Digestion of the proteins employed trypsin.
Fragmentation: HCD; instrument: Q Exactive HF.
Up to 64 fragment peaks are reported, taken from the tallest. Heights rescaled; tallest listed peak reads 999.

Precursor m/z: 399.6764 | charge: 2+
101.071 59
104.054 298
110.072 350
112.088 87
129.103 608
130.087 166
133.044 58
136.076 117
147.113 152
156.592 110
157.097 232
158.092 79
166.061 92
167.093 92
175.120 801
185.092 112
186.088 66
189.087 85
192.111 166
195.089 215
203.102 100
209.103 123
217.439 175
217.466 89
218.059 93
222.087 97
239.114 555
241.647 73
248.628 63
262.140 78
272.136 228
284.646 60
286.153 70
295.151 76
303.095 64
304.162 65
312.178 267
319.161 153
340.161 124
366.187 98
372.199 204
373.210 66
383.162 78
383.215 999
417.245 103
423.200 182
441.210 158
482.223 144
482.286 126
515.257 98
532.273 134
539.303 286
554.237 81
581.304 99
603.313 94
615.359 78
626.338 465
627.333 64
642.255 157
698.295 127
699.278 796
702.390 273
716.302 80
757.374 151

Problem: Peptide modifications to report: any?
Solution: Yes, record carbamidomethylation on C3.

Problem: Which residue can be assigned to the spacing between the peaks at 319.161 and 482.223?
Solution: With a residue mass of 163.063, tyrosine (Y) matches the gap of 163.062.

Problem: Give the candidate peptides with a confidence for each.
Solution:
* VGC[Carbamidomethyl]YGDK (0.99)

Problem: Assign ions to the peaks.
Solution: y1 = 147.113, y2 = 262.140, y3 = 319.161, y4 = 482.223, y5 = 642.255, y6 = 699.278, b2 = 157.097, y1-NH3 = 130.087, a2 = 129.103, immonium C(cam) = 133.044, immonium Y = 136.076

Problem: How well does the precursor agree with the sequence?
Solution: The m/z calculates to 399.6762, so the error is +0.6 ppm.

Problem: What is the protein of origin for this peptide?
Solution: Versican core protein (VCAN, P13611), residues 215 to 221.

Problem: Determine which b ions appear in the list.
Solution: b2.